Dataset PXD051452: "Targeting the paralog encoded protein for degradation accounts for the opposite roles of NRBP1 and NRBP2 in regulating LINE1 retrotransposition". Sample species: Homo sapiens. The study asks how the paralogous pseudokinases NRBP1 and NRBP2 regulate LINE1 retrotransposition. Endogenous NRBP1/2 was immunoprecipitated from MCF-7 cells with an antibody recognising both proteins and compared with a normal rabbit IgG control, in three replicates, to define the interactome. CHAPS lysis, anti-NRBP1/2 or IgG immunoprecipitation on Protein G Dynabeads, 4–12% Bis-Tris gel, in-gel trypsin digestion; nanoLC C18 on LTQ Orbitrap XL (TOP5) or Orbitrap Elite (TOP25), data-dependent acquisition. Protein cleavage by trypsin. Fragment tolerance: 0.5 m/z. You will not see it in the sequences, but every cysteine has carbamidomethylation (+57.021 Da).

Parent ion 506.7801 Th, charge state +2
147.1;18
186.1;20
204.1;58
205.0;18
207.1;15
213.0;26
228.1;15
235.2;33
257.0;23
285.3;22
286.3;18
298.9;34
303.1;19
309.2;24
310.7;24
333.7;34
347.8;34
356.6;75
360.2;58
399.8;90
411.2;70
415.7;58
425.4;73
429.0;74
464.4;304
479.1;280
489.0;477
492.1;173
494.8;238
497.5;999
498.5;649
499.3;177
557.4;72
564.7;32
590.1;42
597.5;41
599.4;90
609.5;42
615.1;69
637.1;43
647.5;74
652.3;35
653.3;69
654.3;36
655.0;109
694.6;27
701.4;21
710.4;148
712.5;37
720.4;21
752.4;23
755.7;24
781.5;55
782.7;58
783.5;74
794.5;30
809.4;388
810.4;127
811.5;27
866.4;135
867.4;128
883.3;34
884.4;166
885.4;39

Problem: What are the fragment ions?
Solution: [(147.1, "y1"), (186.1, "y2-H2O"), (204.1, "y2"), (285.3, "y3-H2O"), (303.1, "y3"), (360.2, "y4"), (497.5, "precursor-H2O^2+"), (599.4, "y7"), (653.3, "b7"), (654.3, "b7 isotope"), (710.4, "b8"), (809.4, "b9"), (810.4, "b9 isotope"), (866.4, "b10"), (884.4, "y9"), (885.4, "y9 isotope")]

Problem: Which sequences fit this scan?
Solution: {"GAERPAAGVGK": "99%"}